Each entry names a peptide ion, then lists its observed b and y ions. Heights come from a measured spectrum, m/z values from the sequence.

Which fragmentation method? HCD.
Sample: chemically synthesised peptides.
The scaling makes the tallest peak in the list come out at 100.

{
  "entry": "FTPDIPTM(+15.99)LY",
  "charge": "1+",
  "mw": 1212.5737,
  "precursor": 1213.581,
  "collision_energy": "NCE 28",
  "mz": [249.123, 295.165, 442.201, 461.203, 543.248, 574.287, 640.301, 753.385, 772.388, 919.423, 965.465, 1032.507, 1066.513],
  "intensity": [2, 1, 6, 3, 2, 5, 100, 6, 1, 4, 27, 3, 1],
  "assignment": ["b2", "y2", "y3", "b4", "y4", "b5", "y5", "y6", "b7", "b8", "y8", "b9", "y9"]
}

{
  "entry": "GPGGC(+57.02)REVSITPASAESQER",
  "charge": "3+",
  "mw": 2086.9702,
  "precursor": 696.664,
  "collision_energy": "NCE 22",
  "mz": [155.081, 175.119, 407.187, 450.703, 487.731, 507.245, 519.252, 538.254, 557.769, 606.296, 641.814, 648.295, 685.330, 719.332, 720.849, 785.370, 806.364, 813.367, 828.886, 877.401, 900.399, 957.437, 967.455, 974.454, 1013.483, 1075.501, 1114.531],
  "intensity": [1, 2, 8, 12, 93, 22, 7, 26, 100, 4, 15, 10, 9, 9, 5, 5, 19, 3, 2, 8, 5, 2, 2, 76, 12, 8, 27],
  "assignment": ["b2", "y1", "b8++", "b9++", "y9++", "b10++", "y4", "y10++", "b11++", "b12++", "b13++", "y5", "b14++", "y6", "b15++", "b16++", "y7", "b8", "b17++", "y8", "b9", "b19++", "y18++", "y9", "b10", "y10", "b11"]
}

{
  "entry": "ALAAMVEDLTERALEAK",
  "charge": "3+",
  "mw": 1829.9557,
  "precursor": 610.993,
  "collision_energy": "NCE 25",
  "mz": [147.113, 185.128, 218.150, 256.166, 327.203, 347.193, 458.243, 459.256, 515.798, 557.312, 573.312, 637.833, 687.367, 752.887, 788.406, 823.925, 880.467, 917.505, 1030.589, 1145.616, 1300.657],
  "intensity": [2, 27, 4, 12, 5, 1, 2, 1, 1, 1, 1, 11, 26, 36, 36, 100, 2, 1, 1, 1, 1],
  "assignment": ["y1", "b2", "y2", "b3", "b4", "y3", "b5", "y8++", "y9++", "b6", "y10++", "y11++", "y12++", "y13++", "y14++", "y15++", "y16++", "y8", "y9", "y10", "b12"]
}

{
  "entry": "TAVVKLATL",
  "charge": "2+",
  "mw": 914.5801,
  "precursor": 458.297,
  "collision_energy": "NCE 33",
  "mz": [132.102, 173.092, 233.150, 272.160, 304.187, 306.708, 322.721, 342.226, 371.229, 372.255, 417.271, 499.324, 545.366, 612.408, 644.434, 683.445, 743.503, 784.493, 814.540],
  "intensity": [19, 100, 19, 19, 2, 1, 1, 2, 5, 2, 3, 2, 39, 16, 37, 7, 19, 1, 3],
  "assignment": ["y1", "b2", "y2", "b3", "y3", "b6++", "y6++", "b7++", "b4", "y7++", "y4", "b5", "y5", "b6", "y6", "b7", "y7", "b8", "y8"]
}